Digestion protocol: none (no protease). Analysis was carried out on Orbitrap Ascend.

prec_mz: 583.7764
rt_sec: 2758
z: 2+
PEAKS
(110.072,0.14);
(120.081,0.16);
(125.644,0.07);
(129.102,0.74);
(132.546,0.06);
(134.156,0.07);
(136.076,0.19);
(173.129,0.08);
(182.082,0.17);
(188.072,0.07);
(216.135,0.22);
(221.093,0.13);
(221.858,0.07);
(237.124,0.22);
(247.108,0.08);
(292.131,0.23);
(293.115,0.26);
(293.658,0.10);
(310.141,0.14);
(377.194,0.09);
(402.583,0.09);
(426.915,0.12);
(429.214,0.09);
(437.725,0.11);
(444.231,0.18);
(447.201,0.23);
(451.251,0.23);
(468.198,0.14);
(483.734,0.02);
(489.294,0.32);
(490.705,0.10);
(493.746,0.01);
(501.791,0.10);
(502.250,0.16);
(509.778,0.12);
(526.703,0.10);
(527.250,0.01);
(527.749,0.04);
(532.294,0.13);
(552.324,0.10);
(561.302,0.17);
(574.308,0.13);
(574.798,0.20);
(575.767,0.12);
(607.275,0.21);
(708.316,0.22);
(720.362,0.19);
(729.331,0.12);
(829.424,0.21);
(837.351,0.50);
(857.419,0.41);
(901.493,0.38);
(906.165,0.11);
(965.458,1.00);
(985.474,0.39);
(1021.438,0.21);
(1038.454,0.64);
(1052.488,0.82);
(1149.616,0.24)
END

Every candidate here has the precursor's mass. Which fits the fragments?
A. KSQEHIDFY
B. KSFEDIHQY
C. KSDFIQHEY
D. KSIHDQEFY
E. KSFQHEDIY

Choice B, KSFEDIHQY. Looking at matched b and y ions, we get 5 for A, 10 for B, 4 for C, 4 for D and 4 for E.

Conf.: near certain
Fragment annotation: y1 = 182.082 | y2 = 310.141 | y3 = 447.201 | y8 = 1038.454 | b2 = 216.135 | b5 = 607.275 | b6 = 720.362 | b7 = 857.419 | b7++ = 429.214 | b8 = 985.474 | y2-H2O = 292.131 | y2-NH3 = 293.115 | y8-NH3 = 1021.438 | a7 = 829.424 | immonium H = 110.072 | immonium F = 120.081 | immonium Y = 136.076